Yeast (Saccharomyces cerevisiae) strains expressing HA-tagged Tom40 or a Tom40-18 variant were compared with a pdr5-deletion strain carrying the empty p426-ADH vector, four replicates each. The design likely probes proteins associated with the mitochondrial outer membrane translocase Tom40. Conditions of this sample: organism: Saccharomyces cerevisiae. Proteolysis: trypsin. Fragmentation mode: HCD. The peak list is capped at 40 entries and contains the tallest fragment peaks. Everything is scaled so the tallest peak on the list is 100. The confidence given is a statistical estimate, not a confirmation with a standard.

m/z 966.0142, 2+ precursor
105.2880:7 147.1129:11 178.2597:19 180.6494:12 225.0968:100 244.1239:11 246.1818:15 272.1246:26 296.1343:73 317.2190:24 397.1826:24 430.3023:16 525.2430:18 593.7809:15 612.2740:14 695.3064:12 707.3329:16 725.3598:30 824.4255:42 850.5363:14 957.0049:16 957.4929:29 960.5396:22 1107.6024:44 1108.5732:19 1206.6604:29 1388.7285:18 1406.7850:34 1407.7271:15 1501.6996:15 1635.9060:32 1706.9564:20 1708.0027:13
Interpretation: SHATQSLVFNTSDILAVK (secure, 99%)
Modified residues: none | Molecular formula: C85H139N23O28 | Monoisotopic mass: 1930.0160 Da
Annotation:
105.2880 7 ?
147.1129 11 y1
178.2597 19 ?
180.6494 12 ?
225.0968 100 b2
244.1239 11 ?
246.1818 15 y2
272.1246 26 ?
296.1343 73 b3
317.2190 24 y3
397.1826 24 b4
430.3023 16 y4
525.2430 18 b5
593.7809 15 ?
612.2740 14 b6
695.3064 12 ?
707.3329 16 ?
725.3598 30 b7
824.4255 42 b8
850.5363 14 ?
957.0049 16 p-H2O^2+
957.4929 29 p-NH3^2+
960.5396 22 y9
1107.6024 44 y10
1108.5732 19 ?
1206.6604 29 y11
1388.7285 18 ?
1406.7850 34 y13
1407.7271 15 ?
1501.6996 15 ?
1635.9060 32 y15
1706.9564 20 y16
1708.0027 13 ?